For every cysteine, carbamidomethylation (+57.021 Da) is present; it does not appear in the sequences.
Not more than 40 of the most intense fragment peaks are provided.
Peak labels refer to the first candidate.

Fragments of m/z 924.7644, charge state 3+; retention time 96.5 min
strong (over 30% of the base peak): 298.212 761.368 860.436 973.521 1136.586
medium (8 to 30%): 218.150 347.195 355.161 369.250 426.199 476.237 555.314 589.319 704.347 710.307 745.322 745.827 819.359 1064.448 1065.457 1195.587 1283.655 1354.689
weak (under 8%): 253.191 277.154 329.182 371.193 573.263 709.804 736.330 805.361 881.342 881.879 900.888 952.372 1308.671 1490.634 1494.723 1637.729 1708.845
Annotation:
mz,ion
218.150,y2+ +AK
347.195,y3+ +E
476.237,y4+ +E
589.319,y5+ +I
704.347,y6+ +D
761.368,y7+ +G
860.436,y8+ +V
973.521,y9+ +L
1136.586,y10+ +Y
1283.655,y11+ +F
1354.689,y12+ +A
1708.845,y15+ +PEQ
298.212,b3+ +AIL
369.250,b4+ +A
555.314,b6+ +GE
1064.448,b10+
329.182,y3-H2O+
277.154,internal-YL
355.161,internal-PEQ
371.193,internal-LAGE
426.199,internal-PEQA
573.263,internal-PEQAF
736.330,internal-PEQAFY
Suggested sequence: AILAGELDDLPEQAFYLVGDIEEAK + an iron(III) ion in place of three protons (+52.911 Da) (site open) (fairly confident)
Organism: Synechocystis sp.

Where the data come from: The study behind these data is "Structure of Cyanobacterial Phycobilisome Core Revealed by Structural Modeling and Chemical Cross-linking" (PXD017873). The origin of the sample is Synechocystis sp. PCC 6803 substr. GT-S. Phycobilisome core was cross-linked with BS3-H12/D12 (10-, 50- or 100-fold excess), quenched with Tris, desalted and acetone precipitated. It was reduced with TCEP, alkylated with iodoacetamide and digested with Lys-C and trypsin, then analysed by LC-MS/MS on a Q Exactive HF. Sample details: treatment: BS3 chemical cross-linking. The digest was prepared with trypsin. Data were collected on Q Exactive HF.